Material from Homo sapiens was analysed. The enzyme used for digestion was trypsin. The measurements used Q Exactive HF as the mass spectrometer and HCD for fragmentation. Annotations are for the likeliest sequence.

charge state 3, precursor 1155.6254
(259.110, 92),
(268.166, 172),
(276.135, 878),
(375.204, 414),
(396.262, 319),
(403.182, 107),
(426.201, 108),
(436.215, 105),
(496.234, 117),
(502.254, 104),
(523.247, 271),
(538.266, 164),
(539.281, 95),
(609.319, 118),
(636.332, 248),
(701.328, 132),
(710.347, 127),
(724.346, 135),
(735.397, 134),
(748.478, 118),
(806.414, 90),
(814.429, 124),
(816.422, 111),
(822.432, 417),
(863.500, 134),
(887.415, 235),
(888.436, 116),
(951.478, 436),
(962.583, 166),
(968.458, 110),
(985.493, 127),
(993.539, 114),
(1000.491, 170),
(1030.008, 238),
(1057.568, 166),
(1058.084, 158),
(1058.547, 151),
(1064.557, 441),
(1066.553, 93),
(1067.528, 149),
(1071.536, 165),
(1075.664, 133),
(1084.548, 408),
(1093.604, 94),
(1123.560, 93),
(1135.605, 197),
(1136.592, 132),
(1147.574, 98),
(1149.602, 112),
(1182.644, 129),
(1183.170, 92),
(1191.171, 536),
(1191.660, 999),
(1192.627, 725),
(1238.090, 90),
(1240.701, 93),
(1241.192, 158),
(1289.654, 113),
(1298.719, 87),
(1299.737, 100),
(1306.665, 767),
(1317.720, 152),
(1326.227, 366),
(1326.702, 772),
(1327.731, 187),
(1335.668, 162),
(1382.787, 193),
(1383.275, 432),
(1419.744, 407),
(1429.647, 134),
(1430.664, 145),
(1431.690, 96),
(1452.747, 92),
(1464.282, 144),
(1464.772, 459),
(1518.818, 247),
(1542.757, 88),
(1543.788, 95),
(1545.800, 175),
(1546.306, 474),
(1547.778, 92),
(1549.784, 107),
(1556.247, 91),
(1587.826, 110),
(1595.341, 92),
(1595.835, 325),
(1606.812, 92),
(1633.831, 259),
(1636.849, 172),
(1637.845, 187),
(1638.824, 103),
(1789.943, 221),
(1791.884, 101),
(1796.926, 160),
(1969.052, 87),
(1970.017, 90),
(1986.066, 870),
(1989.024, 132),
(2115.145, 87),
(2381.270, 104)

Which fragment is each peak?
ion	m/z
b2-NH3	259.11
internal-PVA	268.17
b2	276.14
b3	375.20
internal-PVAK	396.26
internal-VYY	426.20
y4	436.22
y5	523.25
b4	538.27
y6	636.33
b5	701.33
y7	735.40
b6	814.43
y8	822.43
y9	951.48
b8-NH3	968.46
b8	985.49
y20(2+)	993.54
y21(2+)	1057.57
y10	1064.56
b9-H2O	1066.55
b9-NH3	1067.53
b9	1084.55
y11	1135.61
precursor-H2O(3+)	1149.60
y24-NH3(2+)	1182.64
y24(2+)	1191.17
y12	1192.63
y25(2+)	1240.70
y13-NH3	1289.65
y13	1306.67
y27-NH3(2+)	1317.72
y27(2+)	1326.23
y28(2+)	1382.79
y14	1419.74
y29(2+)	1464.28
y29(2+) isotope	1464.77
y15	1518.82
y30(2+)	1545.80
y30(2+) isotope	1546.31
y31(2+)	1595.34
y31(2+) isotope	1595.84
y16	1633.83
b32-H2O(2+)	1636.85
y18	1789.94
y20-NH3	1969.05
y20	1986.07
y24	2381.27

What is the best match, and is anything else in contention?
- FQVYYLGNVPVAKPVGVDVINGALESVLSSSSR	99%

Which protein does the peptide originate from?
Amyloid beta precursor protein binding family B member 1 (APBB1, O00213), residues 543 to 575.